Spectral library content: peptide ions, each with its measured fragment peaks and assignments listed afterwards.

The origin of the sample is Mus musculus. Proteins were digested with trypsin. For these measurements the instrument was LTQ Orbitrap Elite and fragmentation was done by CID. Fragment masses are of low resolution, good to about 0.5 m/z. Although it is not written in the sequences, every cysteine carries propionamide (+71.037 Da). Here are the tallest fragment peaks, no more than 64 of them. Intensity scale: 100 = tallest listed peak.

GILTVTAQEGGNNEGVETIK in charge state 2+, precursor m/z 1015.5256
1117.54 / 100 y11+
490.31 / 63 y4+
646.57 / 28 y6+
466.42 / 26 b5-H2O+
361.31 / 24 y3+
775.50 / 23 y7+
438.26 / 20
895.80 / 20
889.61 / 19 y8+
525.49 / 19
1118.65 / 19 y11+ isotope
1061.71 / 19
1357.96 / 18
1374.63 / 17 y13+
695.53 / 16
896.87 / 15
782.40 / 15
353.13 / 14
367.29 / 13 b4-H2O+
1547.81 / 12
1229.64 / 12 y12-NH3+
1141.99 / 12
1083.80 / 11
1670.10 / 11 b17+
385.11 / 10 b4+
472.41 / 10 y4-H2O+
1248.16 / 10
371.28 / 10
412.21 / 10
1060.72 / 10 y10+
647.51 / 10 y6+ isotope
534.41 / 10
301.26 / 10
1228.71 / 9 y12-H2O+
455.33 / 9
997.84 / 9
1375.95 / 9
914.75 / 9
522.33 / 9
784.66 / 9 b8+
1246.92 / 8
680.39 / 8
952.58 / 8 b10-H2O+
854.39 / 8
452.97 / 8
620.05 / 7
1352.39 / 7
1428.08 / 7
521.46 / 7
296.14 / 7
327.55 / 7
616.06 / 7
1386.11 / 6
589.00 / 6
295.10 / 6
909.46 / 6
656.73 / 6
326.18 / 6
328.37 / 6
514.28 / 6
826.12 / 6
626.63 / 6
785.62 / 6
1004.66 / 6
ID confidence: high

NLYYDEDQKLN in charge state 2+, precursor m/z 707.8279
391.15 / 100 b3+
861.53 / 68 y7+
1024.49 / 57 y8+
228.27 / 41 b2+
554.50 / 35 b4+
200.25 / 33 a2+
746.61 / 29 y6+
246.28 / 28 y2+
286.28 / 28
617.59 / 26 y5+
374.41 / 26 y3+ or b3-NH3+
1041.77 / 24 b8+
332.34 / 21
690.57 / 20
1169.79 / 20 b9+
1006.60 / 17 y8-H2O+
1283.96 / 17
373.27 / 16 b3-H2O+
1170.63 / 16 b9+ isotope
1025.62 / 16 y8+ isotope
1187.88 / 15 y9+
521.59 / 14
663.51 / 14
1188.88 / 13 y9+ isotope
591.60 / 13
475.56 / 13
488.36 / 13
250.13 / 13
510.47 / 13
633.44 / 12
919.93 / 12
474.38 / 12
1282.78 / 11 b10+
247.28 / 11
526.34 / 11 a4+
229.19 / 11
357.39 / 11 y3-NH3+
818.75 / 10
865.57 / 10
916.47 / 10
619.53 / 10
642.10 / 9 b10++ or y10-H2O++
1044.10 / 9
480.60 / 9
676.73 / 9
213.24 / 9
262.59 / 9
779.31 / 9
408.13 / 9
237.26 / 8
644.56 / 8
298.28 / 8
970.93 / 8
227.24 / 8
689.46 / 8
502.59 / 8 y4+
628.71 / 8
421.22 / 8
404.56 / 8
473.40 / 8
913.53 / 8 b7+
233.14 / 8
497.10 / 8
1014.74 / 8
ID confidence: high